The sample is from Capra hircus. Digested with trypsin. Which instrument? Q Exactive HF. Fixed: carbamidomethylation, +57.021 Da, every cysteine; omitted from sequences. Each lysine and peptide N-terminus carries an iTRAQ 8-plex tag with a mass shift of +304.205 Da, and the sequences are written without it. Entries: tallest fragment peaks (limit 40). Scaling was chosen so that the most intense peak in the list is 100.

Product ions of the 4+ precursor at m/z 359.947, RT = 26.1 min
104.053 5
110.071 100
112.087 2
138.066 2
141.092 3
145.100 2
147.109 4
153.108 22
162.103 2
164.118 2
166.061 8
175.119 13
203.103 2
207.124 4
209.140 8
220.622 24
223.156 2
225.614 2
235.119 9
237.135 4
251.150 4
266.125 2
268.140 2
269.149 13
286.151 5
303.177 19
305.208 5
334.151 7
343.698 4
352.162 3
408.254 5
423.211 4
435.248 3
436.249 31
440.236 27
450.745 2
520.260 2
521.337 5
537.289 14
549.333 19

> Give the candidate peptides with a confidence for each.
1) MLHVDPHQR (confident)

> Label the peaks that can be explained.
104.053 immonium M, 110.071 immonium H, 112.087 immonium R-NH3, 175.119 y1, 207.124 internal-PH-CO, 209.140 internal-HV-CO, 220.622 y3(2+), 223.156 internal-LH-CO, 235.119 internal-PH, 237.135 internal-HV, 251.150 internal-LH, 266.125 internal-HQ, 269.149 y4(2+), 286.151 y2-NH3, 303.177 y2, 343.698 b3(2+), 352.162 internal-HVD, 408.254 a1, 423.211 y3-NH3, 436.249 b1, 440.236 y3, 450.745 b5(2+), 520.260 y4-NH3, 521.337 a2, 537.289 y4, 549.333 b2

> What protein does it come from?
non-specific serine/threonine protein kinase (RPS6KA1, A0A8C2QRE1), residues 753 to 761 (not unique: other genes encoding it, 2).